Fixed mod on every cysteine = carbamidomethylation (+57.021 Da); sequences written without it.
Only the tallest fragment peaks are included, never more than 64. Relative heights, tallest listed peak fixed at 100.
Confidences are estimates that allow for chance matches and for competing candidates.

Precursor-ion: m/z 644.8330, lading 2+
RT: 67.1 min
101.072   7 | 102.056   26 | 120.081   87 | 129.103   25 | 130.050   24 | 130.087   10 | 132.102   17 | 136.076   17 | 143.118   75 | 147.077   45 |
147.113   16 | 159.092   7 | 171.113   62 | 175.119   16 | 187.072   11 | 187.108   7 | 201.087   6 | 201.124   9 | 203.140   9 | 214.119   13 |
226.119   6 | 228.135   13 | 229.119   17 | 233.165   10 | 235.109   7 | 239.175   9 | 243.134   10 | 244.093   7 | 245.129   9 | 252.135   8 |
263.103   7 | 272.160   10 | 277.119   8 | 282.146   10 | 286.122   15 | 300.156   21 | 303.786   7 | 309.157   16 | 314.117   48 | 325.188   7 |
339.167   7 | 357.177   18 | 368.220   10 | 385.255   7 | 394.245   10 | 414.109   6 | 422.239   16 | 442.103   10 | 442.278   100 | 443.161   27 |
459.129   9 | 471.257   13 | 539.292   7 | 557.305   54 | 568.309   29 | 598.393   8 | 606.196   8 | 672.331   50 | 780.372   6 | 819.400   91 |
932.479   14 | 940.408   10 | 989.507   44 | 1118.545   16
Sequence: GLEGLFDN(deam)GPLR
Chance of being right: 0.99
Elemental formula: C57H89N15O19
Theoretical neutral mass: 1287.6459 Da
Precursor mass error: +4.3 ppm
Share of listed intensity explained: 57%
Protein match: Gamma-glutamyl peptidase 5-like (LOC116299149, A0A6P8I8S2)
Protein positions: 140-151
Fragment ions:
101.072   7 [?] | 102.056   26 [imm. E] | 120.081   87 [imm. F] | 129.103   25 [?] | 130.050   24 [?] | 130.087   10 [?] | 132.102   17 [?] | 136.076   17 [?] | 143.118   75 [a2] | 147.077   45 [?] |
147.113   16 [?] | 159.092   7 [?] | 171.113   62 [b2] | 175.119   16 [y1] | 187.072   11 [internal EG] | 187.108   7 [?] | 201.087   6 [?] | 201.124   9 [?] | 203.140   9 [?] | 214.119   13 [?] |
226.119   6 [?] | 228.135   13 [?] | 229.119   17 [?] | 233.165   10 [?] | 235.109   7 [internal FD-CO] | 239.175   9 [?] | 243.134   10 [internal LE] | 244.093   7 [?] | 245.129   9 [?] | 252.135   8 [?] |
263.103   7 [internal FD] | 272.160   10 [a3] | 277.119   8 [?] | 282.146   10 [b3-H2O] | 286.122   15 [?] | 300.156   21 [b3] | 303.786   7 [?] | 309.157   16 [?] | 314.117   48 [?] | 325.188   7 [?] |
339.167   7 [b4-H2O] | 357.177   18 [b4] | 368.220   10 [?] | 385.255   7 [y3] | 394.245   10 [?] | 414.109   6 [?] | 422.239   16 [?] | 442.103   10 [?] | 442.278   100 [y4] | 443.161   27 [?] |
459.129   9 [?] | 471.257   13 [?] | 539.292   7 [?] | 557.305   54 [y5] | 568.309   29 [?] | 598.393   8 [?] | 606.196   8 [?] | 672.331   50 [y6] | 780.372   6 [?] | 819.400   91 [y7] |
932.479   14 [y8] | 940.408   10 [?] | 989.507   44 [y9] | 1118.545   16 [y10]

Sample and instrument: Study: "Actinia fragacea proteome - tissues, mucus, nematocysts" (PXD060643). Biological source: Actinia fragacea. The sample: extract: SDT buffer protein extract, trypsin digest. Peptides were generated by digestion with trypsin. MS instrument: Q Exactive HF | fragmentation: HCD.